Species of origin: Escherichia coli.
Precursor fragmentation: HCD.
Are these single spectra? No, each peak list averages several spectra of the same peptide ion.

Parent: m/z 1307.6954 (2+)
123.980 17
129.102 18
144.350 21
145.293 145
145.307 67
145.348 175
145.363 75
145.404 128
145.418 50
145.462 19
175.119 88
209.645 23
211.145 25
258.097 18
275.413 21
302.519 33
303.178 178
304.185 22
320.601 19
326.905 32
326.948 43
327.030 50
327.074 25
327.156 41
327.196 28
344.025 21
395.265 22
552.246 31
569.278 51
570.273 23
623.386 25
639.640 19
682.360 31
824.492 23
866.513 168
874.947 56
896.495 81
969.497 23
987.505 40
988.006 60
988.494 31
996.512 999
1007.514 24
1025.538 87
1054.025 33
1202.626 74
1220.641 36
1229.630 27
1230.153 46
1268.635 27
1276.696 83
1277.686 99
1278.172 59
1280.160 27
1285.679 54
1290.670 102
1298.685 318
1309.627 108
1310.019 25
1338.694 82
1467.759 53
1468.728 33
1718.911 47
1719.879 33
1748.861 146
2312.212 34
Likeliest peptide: LPLALDSRPPSEALEETLLHEQR
Confidence: secure
PTMs: none
Calculated mass: 2613.3762 Da
Explained intensity: 60%
Order not shown by the fragments: L1-P2, L3-A4, S7-R8, P9-S11, A13-E15, T17-L18, H20-E21
Matched peaks: 175.119 = y1 | 211.145 = b2 | 303.178 = y2 | 304.185 = y2 M+1 | 395.265 = b4 | 569.278 = y4 | 570.273 = y4 M+1 | 682.360 = y5 | 866.513 = b8 | 874.947 = y15^2+ | 896.495 = y7 | 987.505 = y17-H2O^2+ | 988.006 = y17-NH3^2+ | 988.494 = y17-NH3^2+ M+1 | 996.512 = y17^2+ | 1025.538 = y8 | 1054.025 = y18^2+ | 1202.626 = y21^2+ | 1220.641 = b22^2+ | 1276.696 = b12 | 1277.686 = b12 M+1 | 1298.685 = precursor-H2O^2+ | 1338.694 = y11 | 1467.759 = y12 | 1718.911 = b16 | 2312.212 = b21